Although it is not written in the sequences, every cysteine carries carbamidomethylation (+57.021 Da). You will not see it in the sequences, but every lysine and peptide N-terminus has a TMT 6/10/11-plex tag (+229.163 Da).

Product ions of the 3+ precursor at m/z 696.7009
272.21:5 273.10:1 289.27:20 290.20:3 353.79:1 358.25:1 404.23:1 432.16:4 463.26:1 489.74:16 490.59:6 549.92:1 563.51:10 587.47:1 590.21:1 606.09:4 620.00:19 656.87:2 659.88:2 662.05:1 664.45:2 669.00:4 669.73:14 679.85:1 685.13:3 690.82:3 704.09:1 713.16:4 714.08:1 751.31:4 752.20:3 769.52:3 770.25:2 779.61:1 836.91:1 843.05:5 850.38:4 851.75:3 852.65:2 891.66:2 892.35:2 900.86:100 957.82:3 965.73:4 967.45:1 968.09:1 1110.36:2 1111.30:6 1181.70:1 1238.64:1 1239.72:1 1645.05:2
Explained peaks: 289.27 (y(2)); 850.38 (y(7)); 432.16 (b(3)++); 489.74 (b(4)++); 563.51 (b(5)++); 620.00 (b(6)++); 669.73 (b(7)++); 713.16 (b(8)++); 843.05 (b(10)++); 900.86 (b(11)++); 957.82 (b(12)++); 272.21 (y(2)-NH3); 669.00 (y(11)-H2O++); 769.52 (b(9)-H2O++); 690.82 (parent-H2O+++)
Call: KFEDFLVSMEN[Deamidated]NR
Confidence: 95%
PTMs: deamidation on N11; Molecular formula: C87[13C]8H148N20[15N]2O28S; Explained intensity: 74%; Measured neutral mass: 2087.081 Da; Order taken from the database: K1-E3, M9-E10

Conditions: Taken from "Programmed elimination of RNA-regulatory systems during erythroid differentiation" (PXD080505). Species in the dataset: Homo sapiens and Mus musculus. The study asks how the CTLH (GID) ubiquitin ligase complex, directed by YPEL5, eliminates RNA-regulatory proteins during late erythropoiesis. These runs are the 12 basic reversed-phase fractions of one TMT-multiplexed proteomics experiment on sorted blood reticulocytes, apparently comparing mice deficient in UBE2H or MAEA (CTLH pathway components) with controls. The sample: material: sorted blood reticulocytes; method: TMT multiplexed, SPS-MS3 with FAIMS; fraction: BPRP fraction 10. The proteins underwent trypsin digestion. Fragmentation by CID. Fragments were measured at unit resolution, so match them within 0.5 m/z.